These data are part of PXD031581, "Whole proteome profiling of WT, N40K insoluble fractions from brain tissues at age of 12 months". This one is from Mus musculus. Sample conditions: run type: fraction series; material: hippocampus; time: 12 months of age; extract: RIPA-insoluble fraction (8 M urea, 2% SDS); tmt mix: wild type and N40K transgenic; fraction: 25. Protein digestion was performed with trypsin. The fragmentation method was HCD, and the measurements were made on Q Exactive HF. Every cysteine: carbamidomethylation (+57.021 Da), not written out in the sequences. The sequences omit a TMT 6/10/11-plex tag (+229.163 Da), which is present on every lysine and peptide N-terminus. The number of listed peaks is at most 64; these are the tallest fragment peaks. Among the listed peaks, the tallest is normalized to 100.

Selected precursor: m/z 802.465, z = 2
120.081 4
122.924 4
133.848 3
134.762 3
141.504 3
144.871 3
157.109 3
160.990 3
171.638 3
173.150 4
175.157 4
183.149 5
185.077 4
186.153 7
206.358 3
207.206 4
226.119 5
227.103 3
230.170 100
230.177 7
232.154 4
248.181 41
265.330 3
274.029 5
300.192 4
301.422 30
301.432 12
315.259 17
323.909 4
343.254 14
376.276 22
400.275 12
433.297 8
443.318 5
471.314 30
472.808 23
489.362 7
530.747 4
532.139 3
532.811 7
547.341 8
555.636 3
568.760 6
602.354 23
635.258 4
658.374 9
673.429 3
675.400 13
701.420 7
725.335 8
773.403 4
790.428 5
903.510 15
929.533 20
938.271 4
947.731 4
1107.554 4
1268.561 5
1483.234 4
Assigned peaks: y1 = 376.276; y2 = 433.297; y3 = 547.341; y4 = 675.400; y5 = 790.428; y6 = 903.510; b1 = 343.254; b2 = 400.275; b3 = 471.314; b4 = 602.354; b5 = 701.420; b7 = 929.533; y4-NH3 = 658.374; y5-NH3 = 773.403; a1 = 315.259; a3 = 443.318; a5 = 673.429; intact tag = 230.170
Ranked matches:
* LGAMVLDQNGK (99%)
Mods: only the fixed ones; Explained intensity: 54%; Cleavages seen: 10 of 10; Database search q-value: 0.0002; From protein: Membrane-associated guanylate kinase, WW and PDZ domain-containing protein 3 (Magi3, Q9EQJ9); Protein positions: 536-546; Taxon: Mus musculus; Order not fixed by the main ion series: none